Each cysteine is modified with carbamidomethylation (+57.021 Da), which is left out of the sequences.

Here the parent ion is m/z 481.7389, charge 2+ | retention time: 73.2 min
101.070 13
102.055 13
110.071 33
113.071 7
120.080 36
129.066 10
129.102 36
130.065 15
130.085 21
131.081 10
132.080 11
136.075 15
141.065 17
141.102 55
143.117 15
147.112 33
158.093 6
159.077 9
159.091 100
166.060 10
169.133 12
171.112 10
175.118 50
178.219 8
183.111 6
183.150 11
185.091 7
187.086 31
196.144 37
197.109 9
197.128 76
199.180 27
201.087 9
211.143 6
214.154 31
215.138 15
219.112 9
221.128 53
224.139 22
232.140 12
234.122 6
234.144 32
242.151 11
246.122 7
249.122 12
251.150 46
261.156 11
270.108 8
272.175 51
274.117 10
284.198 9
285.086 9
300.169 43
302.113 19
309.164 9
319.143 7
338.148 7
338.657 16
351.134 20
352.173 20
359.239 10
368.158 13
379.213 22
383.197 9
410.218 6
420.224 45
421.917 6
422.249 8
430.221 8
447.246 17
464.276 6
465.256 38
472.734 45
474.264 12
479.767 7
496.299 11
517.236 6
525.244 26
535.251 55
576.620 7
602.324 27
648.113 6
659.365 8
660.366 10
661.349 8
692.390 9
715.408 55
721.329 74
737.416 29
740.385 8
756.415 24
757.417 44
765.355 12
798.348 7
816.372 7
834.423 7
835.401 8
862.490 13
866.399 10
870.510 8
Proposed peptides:
#1 QLWDWSK 0.99
Molecular formula: C46H63N11O12; Precursor error: -2.6 ppm; Species: Homo sapiens; Precursor neutral mass: 961.463 Da; Stretches of unproven order: none
Annotated peaks: {"147.112": "y1", "234.144": "y2", "420.224": "y3", "535.251": "y4", "721.329": "y5", "834.423": "y6", "242.151": "b2", "816.372": "b6", "129.102": "y1-H2O", "130.085": "y1-NH3", "517.236": "y4-H2O", "224.139": "b2-H2O", "410.218": "b3-H2O", "525.244": "b4-H2O", "798.348": "b6-H2O", "101.070": "a1", "214.154": "a2", "472.734": "prec-H2O(2+)", "159.091": "imm. W"}
Looks chimeric with: TFLQDLAR [z=2] - y1 175.118, b2 249.122, y3 359.239, y4 474.264, y5 602.324, y6 715.408

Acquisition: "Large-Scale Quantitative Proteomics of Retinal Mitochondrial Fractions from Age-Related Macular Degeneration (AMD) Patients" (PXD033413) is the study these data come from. In terms of species, the sample is from Homo sapiens. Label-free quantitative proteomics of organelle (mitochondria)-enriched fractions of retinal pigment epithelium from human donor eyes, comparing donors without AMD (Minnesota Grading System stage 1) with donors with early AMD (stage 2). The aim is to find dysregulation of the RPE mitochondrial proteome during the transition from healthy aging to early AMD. Recorded for this sample: material: retinal pigment epithelium, organelle-enriched fraction; clinical group: no AMD (Minnesota Grading System stage 1). Protein cleavage by trypsin. The mass spectrometer was Orbitrap Fusion Lumos.